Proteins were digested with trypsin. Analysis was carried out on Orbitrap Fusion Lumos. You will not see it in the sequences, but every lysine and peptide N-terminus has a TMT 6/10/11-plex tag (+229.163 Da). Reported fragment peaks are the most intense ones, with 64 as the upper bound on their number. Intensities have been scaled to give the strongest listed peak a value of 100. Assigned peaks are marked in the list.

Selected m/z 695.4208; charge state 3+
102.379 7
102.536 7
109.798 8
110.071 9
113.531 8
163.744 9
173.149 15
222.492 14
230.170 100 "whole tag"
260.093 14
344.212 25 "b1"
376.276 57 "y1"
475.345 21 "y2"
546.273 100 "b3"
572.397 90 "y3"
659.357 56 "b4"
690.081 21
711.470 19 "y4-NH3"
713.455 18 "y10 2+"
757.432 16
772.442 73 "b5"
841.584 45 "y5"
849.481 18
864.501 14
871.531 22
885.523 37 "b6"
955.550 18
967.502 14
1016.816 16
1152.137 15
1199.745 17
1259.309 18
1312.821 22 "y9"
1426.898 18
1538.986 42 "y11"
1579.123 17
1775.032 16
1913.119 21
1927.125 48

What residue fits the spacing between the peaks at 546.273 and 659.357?
For a gap of 113.084, the match is leucine or isoleucine (L/I), with residue mass 113.084.

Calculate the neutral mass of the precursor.
2083.241 Da, calculated as (m/z − 1.00728) × 3.

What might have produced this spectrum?
NSDILIQTELRPVK
Reliability: high
Close rivals: none